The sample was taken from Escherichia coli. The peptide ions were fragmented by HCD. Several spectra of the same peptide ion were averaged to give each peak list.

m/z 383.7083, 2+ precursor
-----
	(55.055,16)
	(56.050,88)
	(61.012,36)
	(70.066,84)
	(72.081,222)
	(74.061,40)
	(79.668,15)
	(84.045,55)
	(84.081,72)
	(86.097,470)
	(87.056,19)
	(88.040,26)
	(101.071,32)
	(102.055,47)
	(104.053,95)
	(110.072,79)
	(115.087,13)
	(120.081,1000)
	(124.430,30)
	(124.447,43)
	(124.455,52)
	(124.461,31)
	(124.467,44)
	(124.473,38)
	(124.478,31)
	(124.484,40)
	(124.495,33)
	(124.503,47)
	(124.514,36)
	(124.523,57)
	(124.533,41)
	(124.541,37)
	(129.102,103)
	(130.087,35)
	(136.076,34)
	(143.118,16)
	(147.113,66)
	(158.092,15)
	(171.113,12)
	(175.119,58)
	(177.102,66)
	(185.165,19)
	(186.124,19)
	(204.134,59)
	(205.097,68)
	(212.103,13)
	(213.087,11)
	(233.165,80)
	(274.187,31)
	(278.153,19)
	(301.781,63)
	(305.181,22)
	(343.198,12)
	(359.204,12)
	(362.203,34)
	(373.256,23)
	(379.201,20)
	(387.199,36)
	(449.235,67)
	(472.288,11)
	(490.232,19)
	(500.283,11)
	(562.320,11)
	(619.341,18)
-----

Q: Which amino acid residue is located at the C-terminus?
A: It is lysine (K).

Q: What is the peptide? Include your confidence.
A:
1. FGLSGTGK | very strong

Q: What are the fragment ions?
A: 74.061 [immonium T], 84.081 [immonium K-NH3], 86.097 [immonium L/I], 120.081 [immonium F], 129.102 [y1-H2O+], 130.087 [y1-NH3+], 143.118 [int. GL-CO], 147.113 [y1+], 171.113 [int. GL], 177.102 [a2+], 186.124 [y2-H2O+], 204.134 [y2+], 205.097 [b2+], 305.181 [y3+], 362.203 [y4+], 387.199 [b4-H2O+], 449.235 [y5+], 562.320 [y6+], 619.341 [y7+]

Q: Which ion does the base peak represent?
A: Peak at m/z 120.081, assigned immonium F: the immonium ion of phenylalanine.

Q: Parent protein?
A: Phosphoenolpyruvate carboxykinase (ATP) (pckA, P22259), residues 247 to 254.

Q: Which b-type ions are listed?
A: b2.

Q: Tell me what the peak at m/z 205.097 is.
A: m/z 205.097 is b2+: the first 2 residues (FG), charge 1+.